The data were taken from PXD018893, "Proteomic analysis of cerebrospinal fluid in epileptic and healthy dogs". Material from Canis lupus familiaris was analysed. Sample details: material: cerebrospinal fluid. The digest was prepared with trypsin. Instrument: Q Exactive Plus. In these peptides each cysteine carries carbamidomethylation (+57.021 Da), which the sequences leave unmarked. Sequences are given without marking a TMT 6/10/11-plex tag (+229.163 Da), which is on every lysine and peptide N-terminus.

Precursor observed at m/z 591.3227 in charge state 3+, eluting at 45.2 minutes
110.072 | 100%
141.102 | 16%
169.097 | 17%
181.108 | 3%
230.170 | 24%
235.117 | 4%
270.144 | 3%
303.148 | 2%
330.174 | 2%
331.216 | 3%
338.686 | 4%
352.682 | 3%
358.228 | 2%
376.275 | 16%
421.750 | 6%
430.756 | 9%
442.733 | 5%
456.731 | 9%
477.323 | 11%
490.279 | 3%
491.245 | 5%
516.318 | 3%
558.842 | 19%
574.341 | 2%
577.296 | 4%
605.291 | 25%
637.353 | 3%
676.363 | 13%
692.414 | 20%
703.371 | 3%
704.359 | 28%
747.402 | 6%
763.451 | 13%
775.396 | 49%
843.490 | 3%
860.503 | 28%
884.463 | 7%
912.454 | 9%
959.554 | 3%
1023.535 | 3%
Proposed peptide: TCNVAHPATNTK
Estimated confidence: 99%
Mods: only the fixed ones; Intensity explained: 88%; Cleavages seen: 10 of 11; Residues the ladder does not order: T9-N10
Peak assignments: imm H at 110.072; PA-CO internal at 141.102; PA internal at 169.097; whole tag at 230.170; HP internal at 235.117; PAT internal at 270.144; b1+ at 331.216; y1+ at 376.275; y6-H2O++ at 421.750; y6++ at 430.756; b6++ at 456.731; y2+ at 477.323; y7-H2O++ at 490.279; b2+ at 491.245; y3-NH3+ at 574.341; a3+ at 577.296; b3+ at 605.291; a4+ at 676.363; y4+ at 692.414; b4+ at 704.359; a5+ at 747.402; y5+ at 763.451; b5+ at 775.396; y6+ at 860.503; a6+ at 884.463; b6+ at 912.454